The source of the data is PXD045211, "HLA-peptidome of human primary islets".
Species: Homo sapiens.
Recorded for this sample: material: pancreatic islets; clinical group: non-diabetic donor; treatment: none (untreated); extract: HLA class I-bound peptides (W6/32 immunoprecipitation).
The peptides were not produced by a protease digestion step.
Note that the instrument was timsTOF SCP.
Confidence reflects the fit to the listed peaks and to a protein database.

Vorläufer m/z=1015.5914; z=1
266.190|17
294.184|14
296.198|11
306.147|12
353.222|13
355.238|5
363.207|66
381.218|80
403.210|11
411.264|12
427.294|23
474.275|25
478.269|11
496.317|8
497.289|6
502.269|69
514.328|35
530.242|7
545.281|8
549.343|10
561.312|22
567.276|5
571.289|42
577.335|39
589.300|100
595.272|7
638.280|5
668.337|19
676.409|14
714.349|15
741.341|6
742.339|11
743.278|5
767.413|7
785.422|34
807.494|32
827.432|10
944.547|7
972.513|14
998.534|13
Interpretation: (pyro)-QPPPVSPVVL
Probability: 99%
Modified residues: cyclisation to pyroglutamate on the N-terminus | Chemical formula: C49H78N10O13 | Theoretical neutral mass: 1014.5750 Da | Precursor mass error: +9.0 ppm | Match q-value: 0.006 | Organism: Homo sapiens | Precursor neutral mass: 1014.584 Da | Order taken from the database: Q1-P2, P4-V5, P7-V8, V9-L10
Identified fragments: internal-PPV at 294.18; internal-PVV at 296.20; b3 at 306.15; internal-PPVS at 381.22; y4 at 427.29; a5 at 474.28; internal-PPPVS at 478.27; y5-H2O at 496.32; b5 at 502.27; y5 at 514.33; a6 at 561.31; b6-H2O at 571.29; internal-PPVSPV at 577.34; b6 at 589.30; b7-H2O at 668.34; b8-H2O at 767.41; b8 at 785.42; y8 at 807.49